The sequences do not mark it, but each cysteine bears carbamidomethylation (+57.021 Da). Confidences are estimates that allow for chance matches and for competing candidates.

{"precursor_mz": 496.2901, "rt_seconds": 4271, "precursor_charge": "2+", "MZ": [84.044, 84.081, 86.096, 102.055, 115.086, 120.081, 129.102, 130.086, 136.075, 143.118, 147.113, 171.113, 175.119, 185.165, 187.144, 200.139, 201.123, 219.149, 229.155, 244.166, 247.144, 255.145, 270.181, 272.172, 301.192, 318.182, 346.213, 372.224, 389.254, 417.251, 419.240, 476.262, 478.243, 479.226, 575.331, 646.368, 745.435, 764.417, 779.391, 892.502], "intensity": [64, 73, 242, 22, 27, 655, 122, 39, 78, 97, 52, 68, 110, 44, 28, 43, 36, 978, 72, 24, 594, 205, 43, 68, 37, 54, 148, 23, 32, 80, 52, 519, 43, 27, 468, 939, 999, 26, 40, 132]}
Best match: VFVAVGFPR
Match probability: 99%
Elemental formula: C49H74N12O10
Calculated mass: 990.5651 Da
Explained intensity: 84%
Bonds covered: 8 of 8
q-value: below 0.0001
Taxon: Pisum sativum
Interpreted peaks: 745.435 -> y7 | 219.149 -> a2 | 646.368 -> y6 | 120.081 -> imm. F | 247.144 -> b2 | 476.262 -> y4 | 575.331 -> y5 | 255.145 -> y2-NH3 | 346.213 -> b3 | 892.502 -> y8 | 175.119 -> y1 | 143.118 -> internal-VA-CO | 417.251 -> b4 | 171.113 -> internal-VA | 272.172 -> y2 | 318.182 -> internal-FVA | 419.240 -> y3 | 270.181 -> internal-VAV | 389.254 -> a4

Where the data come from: Sampled organism(s): Lathyrus oleraceus. Experimental condition: material: chloroplast membrane fraction; extract: sucrose gradient membrane fraction, in-gel tryptic digest. The proteins were cleaved with trypsin. Recorded on Orbitrap Eclipse.